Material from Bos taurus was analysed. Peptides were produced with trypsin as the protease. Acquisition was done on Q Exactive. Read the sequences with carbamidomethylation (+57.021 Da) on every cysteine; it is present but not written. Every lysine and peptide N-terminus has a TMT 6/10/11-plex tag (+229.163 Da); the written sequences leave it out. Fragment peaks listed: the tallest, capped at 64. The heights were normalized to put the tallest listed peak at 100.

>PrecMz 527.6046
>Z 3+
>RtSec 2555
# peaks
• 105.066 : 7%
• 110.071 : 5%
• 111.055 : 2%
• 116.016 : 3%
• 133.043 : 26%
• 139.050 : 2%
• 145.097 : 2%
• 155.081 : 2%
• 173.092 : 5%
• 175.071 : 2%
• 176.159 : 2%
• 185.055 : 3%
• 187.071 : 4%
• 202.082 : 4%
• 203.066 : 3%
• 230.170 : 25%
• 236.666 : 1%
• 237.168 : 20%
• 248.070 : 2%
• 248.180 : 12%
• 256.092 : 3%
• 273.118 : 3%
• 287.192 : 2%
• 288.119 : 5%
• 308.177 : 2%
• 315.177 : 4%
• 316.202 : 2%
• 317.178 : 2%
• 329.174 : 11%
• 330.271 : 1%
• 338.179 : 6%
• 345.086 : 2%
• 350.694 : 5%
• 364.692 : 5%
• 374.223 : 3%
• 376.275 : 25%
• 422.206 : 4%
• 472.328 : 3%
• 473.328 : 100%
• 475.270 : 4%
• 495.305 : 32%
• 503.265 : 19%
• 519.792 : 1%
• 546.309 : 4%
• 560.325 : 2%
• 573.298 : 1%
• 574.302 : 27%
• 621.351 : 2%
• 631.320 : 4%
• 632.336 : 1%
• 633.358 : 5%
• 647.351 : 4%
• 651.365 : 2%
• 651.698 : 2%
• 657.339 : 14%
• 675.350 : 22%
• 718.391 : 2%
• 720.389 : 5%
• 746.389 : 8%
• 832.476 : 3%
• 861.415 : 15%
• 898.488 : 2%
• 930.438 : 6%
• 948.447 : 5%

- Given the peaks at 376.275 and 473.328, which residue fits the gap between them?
  The observed gap, 97.053, agrees with the residue mass of proline (P), 97.053.

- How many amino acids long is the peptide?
  Length: 11 residues.

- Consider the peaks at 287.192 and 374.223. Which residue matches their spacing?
  Gap of 87.031 observed, consistent with residue mass 87.032 for serine (S).

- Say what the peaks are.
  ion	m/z
y1	376.275
y2	473.328
y2++	237.168
y3	633.358
y4	720.389
b1	287.192
b2	374.223
b3	503.265
b4	574.302
b5	675.350
b6	746.389
b7	861.415
b8	948.447
b5-H2O	657.339
b8-H2O	930.438
a3	475.270
a4	546.309
a5	647.351
a6	718.391
internal-AT-CO	145.097
internal-AT-H2O	155.081
internal-AT	173.092
internal-DS-CO	175.071
internal-DS-H2O	185.055
internal-AD	187.071
internal-DS	203.066
internal-SC	248.070
internal-SEA	288.119
imm. C(cam)	133.043
tag ion	230.170

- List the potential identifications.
  GSEATADSCPK (0.99)

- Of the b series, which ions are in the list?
  b1, b2, b3, b4, b5, b6, b7 and b8.

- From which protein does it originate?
  Haptoglobin (HP, Q2TBU0), residues 22 to 32 (other genes whose proteins hold it: 1).

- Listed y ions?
  y1, y2, y3 and y4.

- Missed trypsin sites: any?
  It has none.